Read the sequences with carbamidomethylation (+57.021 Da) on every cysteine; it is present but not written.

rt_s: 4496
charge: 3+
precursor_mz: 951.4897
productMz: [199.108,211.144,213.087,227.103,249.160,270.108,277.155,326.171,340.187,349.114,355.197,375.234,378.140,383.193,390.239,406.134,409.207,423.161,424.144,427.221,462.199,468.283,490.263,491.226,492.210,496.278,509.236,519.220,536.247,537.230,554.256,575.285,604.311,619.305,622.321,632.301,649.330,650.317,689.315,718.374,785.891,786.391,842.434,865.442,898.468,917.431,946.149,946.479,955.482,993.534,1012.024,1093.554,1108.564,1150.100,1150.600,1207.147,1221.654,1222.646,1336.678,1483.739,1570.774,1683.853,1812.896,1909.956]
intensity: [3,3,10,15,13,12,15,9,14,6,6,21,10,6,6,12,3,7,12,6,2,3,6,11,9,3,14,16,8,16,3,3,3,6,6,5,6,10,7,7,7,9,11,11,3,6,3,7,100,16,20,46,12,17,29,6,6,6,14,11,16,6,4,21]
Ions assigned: 955.482 -> y16(2+); 1093.554 -> y18(2+); 1150.600 -> y19(2+) M+1; 1909.956 -> y16; 375.234 -> y3; 1012.024 -> y17(2+); 1150.100 -> y19(2+); 1570.774 -> y13; 537.230 -> b6-NH3; 993.534 -> y8; 277.155 -> int. IY; 227.103 -> int. PE; 340.187 -> int. LPE; 1336.678 -> y11; 249.160 -> int. IY-CO; 1108.564 -> y9; 424.144 -> b5-NH3; 270.108 -> int. GPD; 842.434 -> y14(2+); 865.442 -> y7; 1483.739 -> y12; 213.087 -> int. PD; 650.317 -> b7-NH3; 786.391 -> y13(2+) M+1; 326.171 -> int. PDL; 536.247 -> b6-H2O; 718.374 -> y6; 689.315 -> int. PELSFD; 785.891 -> y13(2+); 946.479 -> y16-H2O(2+); 423.161 -> b5-H2O; 490.263 -> y4; 649.330 -> b7-H2O; 1221.654 -> y10; 383.193 -> int. GPDL; 427.221 -> int. PELS; 619.305 -> y5; 1683.853 -> y14; 390.239 -> int. LIY; 1812.896 -> y15; 554.256 -> b6; 199.108 -> int. PE-CO; 211.144 -> int. LP
Possible sequences:
1) GNGPDLIYLPELSFDIDKFVEDVTR (99%)
Modified residues: none; Formula: C130H198N30O42; Error: +6.8 ppm; Intensity explained: 81%; Bond coverage: 17 of 24; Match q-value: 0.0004; Protein match: Pyrophosphate--fructose 6-phosphate 1-phosphotransferase (pfp, A3DCA6); Taxon: Acetivibrio thermocellus; Observed mass: 2851.447 Da; Order taken from the database: G1-L6, V23-R25

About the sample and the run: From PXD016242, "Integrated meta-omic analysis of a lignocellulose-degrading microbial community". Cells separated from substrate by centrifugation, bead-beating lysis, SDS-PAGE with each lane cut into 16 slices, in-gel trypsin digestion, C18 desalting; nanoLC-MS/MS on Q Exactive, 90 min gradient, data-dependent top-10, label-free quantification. Experimental condition: organism: SEM1b microbial consortium (Ruminiclostridium thermocellum, Coprothermobacter proteolyticus, Methanothermobacter thermautotrophicus and others); material: cells from culture; medium: spruce cellulose medium; time: 38 h. Protease used: trypsin. The mass spectrometer used was Q Exactive, with HCD as the fragmentation method.